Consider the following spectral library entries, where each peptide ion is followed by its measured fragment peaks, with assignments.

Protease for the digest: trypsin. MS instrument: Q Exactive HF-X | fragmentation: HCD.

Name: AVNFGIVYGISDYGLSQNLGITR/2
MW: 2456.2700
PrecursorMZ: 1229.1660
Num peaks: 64
133.088 11
136.078 30 imm Y
169.100 20
171.115 16 b2
175.122 23 y1
201.090 13
221.095 19 internal-YG
262.122 23 internal-NF
268.170 14
276.170 30 y2
285.161 46 b3
300.943 47
318.185 12 internal-FGI
319.146 35 internal-NFG
340.193 11
358.213 21
390.185 19
404.236 22 a4
432.230 46 b4
446.280 40 y4
462.242 18
471.300 19
472.228 17 b5-NH3
486.247 20
489.253 40 b5
503.265 27
514.272 11
531.301 19
556.803 30
557.314 42
574.347 30 a6
585.309 52 b6-NH3
602.338 63 b6
656.389 11 y6-NH3
673.413 28 y6
684.383 31 b7-NH3
685.374 17
701.415 28 b7
748.377 15
797.901 38
801.467 14 y7
864.472 19 b8
871.446 22
879.441 20
888.501 53 y8
921.494 19 b9
928.460 14
1034.573 12 b10
1058.614 51 y10
1093.030 21
1109.619 12
1112.600 99
1211.678 24
1221.681 49 y11
1255.617 14
1336.705 24 y12
1423.741 100 y13
1536.809 24 y14
1593.844 95 y15
1595.817 12
1756.918 79 y16
1757.890 44
1855.992 38 y17
1856.967 26
Certainty: confident